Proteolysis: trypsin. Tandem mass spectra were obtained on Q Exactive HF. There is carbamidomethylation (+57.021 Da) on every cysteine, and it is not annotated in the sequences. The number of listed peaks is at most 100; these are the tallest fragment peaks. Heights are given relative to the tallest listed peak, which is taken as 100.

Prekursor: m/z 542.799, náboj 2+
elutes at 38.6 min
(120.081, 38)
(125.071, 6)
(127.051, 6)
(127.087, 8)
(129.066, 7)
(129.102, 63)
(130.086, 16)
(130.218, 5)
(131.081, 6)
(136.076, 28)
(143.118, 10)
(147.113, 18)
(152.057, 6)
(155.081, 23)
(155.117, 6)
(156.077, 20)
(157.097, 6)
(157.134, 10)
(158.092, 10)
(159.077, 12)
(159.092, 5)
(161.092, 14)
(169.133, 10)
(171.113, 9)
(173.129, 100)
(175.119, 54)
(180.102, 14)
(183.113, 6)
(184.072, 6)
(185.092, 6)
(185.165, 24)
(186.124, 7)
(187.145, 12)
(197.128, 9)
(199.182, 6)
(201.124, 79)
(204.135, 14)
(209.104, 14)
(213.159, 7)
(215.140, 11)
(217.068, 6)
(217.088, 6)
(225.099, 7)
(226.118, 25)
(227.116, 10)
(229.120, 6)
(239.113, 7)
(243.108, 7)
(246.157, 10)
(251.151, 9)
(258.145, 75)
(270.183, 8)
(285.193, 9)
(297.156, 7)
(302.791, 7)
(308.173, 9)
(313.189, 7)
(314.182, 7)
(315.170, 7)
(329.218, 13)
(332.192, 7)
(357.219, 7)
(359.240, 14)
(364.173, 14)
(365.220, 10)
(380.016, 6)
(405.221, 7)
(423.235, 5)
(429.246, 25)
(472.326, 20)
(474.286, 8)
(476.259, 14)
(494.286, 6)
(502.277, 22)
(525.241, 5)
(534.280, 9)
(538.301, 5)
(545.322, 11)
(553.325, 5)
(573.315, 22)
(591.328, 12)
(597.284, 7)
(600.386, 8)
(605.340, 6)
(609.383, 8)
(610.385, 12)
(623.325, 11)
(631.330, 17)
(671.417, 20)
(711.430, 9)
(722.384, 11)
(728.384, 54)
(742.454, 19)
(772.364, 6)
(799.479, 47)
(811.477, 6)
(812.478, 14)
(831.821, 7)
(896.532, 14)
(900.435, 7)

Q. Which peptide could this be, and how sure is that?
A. SLGVPPGLHAH
Match confidence: 99%
Could also be: nothing close

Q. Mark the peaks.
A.
ion	m/z
y1	156.077
a2	173.129
b2-H2O	183.113
b2	201.124
y2-H2O	209.104
y2	227.116
b3	258.145
LGV internal	270.183
GLH internal	308.173
y3	364.173
PPGL internal	365.220
PGLHA internal	476.259
PPGLH internal	502.277
y5	534.280
PPGLHA internal	573.315
y6	631.330
y7	728.384